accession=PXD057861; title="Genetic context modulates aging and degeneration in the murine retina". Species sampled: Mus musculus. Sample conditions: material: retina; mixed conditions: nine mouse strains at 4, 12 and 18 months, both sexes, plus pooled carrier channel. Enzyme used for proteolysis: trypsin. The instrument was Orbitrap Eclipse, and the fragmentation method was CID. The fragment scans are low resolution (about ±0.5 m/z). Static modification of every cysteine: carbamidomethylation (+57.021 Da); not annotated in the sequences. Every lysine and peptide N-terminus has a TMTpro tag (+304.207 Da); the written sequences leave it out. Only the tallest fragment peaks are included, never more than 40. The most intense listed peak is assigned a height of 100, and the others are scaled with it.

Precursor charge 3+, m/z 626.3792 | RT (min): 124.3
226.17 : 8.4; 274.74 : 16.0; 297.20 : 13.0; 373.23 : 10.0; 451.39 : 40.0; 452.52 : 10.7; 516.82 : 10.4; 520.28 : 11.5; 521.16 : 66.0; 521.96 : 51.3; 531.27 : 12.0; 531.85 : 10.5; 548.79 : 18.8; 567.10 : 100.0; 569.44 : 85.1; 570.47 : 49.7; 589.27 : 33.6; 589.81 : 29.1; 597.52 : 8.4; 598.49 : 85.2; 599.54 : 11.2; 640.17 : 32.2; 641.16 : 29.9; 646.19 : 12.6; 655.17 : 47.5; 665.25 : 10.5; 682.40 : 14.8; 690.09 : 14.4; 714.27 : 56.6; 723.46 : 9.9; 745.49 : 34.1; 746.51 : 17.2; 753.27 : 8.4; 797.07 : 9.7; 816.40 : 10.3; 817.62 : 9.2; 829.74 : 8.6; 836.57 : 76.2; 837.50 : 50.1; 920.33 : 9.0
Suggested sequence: ALYALPQAFFK, probability 99%
Modifications: only the fixed ones
Chemical formula: C80[13C]14H143N15[15N]4O20
Monoisotopic mass: 1876.1108 Da
Precursor mass error: +2.7 ppm
Explained intensity: 54%
Cleavages seen: 6 of 10
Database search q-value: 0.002
Protein's organism: Mus musculus
Measured neutral mass: 1876.116 Da
Order taken from the database: A1-A4, P6-Q7
Interpreted peaks:
| m/z | ion |
|---|---|
| 451.39 | y1 |
| 226.17 | y1++ |
| 598.49 | y2 |
| 745.49 | y3 |
| 816.40 | y4 |
| 521.16 | y6++ |
| 723.46 | b4 |
| 836.57 | b5 |
| 531.27 | b7++ |
| 567.10 | b8++ |
| 640.17 | b9++ |
| 714.27 | b10++ |
| 452.52 | y1 M+1 |
| 599.54 | y2 M+1 |
| 746.51 | y3 M+1 |
| 837.50 | b5 M+1 |